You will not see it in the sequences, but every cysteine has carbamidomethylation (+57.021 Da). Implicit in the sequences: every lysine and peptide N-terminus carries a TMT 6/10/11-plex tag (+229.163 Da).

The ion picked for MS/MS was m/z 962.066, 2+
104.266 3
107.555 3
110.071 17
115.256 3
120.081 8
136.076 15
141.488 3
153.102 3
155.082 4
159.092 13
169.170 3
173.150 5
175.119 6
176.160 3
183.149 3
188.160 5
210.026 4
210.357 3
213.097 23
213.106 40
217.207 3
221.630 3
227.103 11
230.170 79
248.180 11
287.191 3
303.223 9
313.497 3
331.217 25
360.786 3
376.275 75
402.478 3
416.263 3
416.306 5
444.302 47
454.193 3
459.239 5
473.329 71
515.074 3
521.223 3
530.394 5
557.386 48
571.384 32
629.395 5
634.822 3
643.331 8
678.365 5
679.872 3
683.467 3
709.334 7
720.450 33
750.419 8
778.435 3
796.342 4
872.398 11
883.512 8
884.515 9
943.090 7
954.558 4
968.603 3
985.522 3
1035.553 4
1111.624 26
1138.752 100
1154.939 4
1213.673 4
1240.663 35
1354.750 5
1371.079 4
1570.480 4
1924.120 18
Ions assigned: 230.170 [cleaved tag] | 376.275 [y(1)] | 473.329 [y(2)] | 557.386 [b(3)] | 444.302 [b(2)] | 1240.663 [b(8)] | 720.450 [b(4)] | 1111.624 [b(7)] | 331.217 [b(1)] | 136.076 [Imm-Y] | 884.515 [b(5) iso1] | 303.223 [a(1)] | 883.512 [b(5)] | 416.306 [a(2)] | 683.467 [y(4)] | 521.223 [int(YLDE)]
Hits:
1. TLIYYLDEIPPK 0.99
Mods: only the fixed ones; Chemical formula: C87[13C]8H149N15[15N]2O24; Calculated monoisotopic mass: 1922.1170 Da; Residues whose order the peaks leave open: L6-D7, I9-P10

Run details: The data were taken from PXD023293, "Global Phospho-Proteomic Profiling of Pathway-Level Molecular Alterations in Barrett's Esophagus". The sample was sourced from Homo sapiens. Biopsies lysed in 8 M urea, homogenized, reduced/alkylated, trypsin digested, TMT-11plex labelled and pooled; offline reverse-phase fractionation (discovery cohort); TiO2 phosphopeptide enrichment; Easy nLC 1200 nanoflow LC on Q Exactive HF-X, HCD; MaxQuant search. The proteins had been digested by trypsin. Run on Q Exactive HF-X. Charge deconvolution was applied to those fragments whose charge was readable.